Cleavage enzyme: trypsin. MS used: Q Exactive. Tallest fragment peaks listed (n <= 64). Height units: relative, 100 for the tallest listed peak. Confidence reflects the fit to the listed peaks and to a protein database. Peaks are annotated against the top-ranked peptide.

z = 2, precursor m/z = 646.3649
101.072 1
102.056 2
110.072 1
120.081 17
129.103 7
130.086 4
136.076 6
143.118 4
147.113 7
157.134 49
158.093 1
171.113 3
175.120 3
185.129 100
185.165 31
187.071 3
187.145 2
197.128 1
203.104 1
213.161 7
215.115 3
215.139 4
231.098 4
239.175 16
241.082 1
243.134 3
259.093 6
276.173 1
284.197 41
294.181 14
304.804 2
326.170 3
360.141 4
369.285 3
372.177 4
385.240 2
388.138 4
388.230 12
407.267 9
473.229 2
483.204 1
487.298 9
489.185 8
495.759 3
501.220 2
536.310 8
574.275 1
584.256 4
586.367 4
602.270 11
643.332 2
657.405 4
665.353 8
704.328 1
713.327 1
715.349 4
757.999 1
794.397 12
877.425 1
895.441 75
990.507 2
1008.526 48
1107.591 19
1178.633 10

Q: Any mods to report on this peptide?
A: None.

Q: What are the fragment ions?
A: y1 147.113, y2 294.181, y3 407.267, y4 536.310, y5 665.353, y6 794.397, y7 895.441, y8 1008.526, y9 1107.591, y10 1178.633, b2 185.129, b3 284.197, y1-H2O 129.103, y1-NH3 130.086, y2-H2O 276.173, y7-H2O 877.425, y8-H2O 990.507, y8-H2O++ 495.759, a2 157.134, int. AV-CO 143.118, int. AV 171.113, int. VI-CO 185.165, int. IT-CO 187.145, int. IT-H2O 197.128, int. TE-CO 203.104, int. VI 213.161, int. IT 215.139, int. TE 231.098, int. EE-H2O 241.082, int. EL 243.134, int. EE 259.093, int. TEE 360.141, int. EEL 372.177, int. EEE 388.138, int. ITEE 473.229, int. TEEE 489.185, int. EEEL 501.220, immonium E 102.056, immonium F 120.081

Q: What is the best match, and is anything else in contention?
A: LAVITEEELFK [90%]

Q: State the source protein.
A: Transcription-repair-coupling factor (mfd, P37474), residues 466 to 476.

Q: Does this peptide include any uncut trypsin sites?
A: No.

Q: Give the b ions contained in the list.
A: b2 and b3.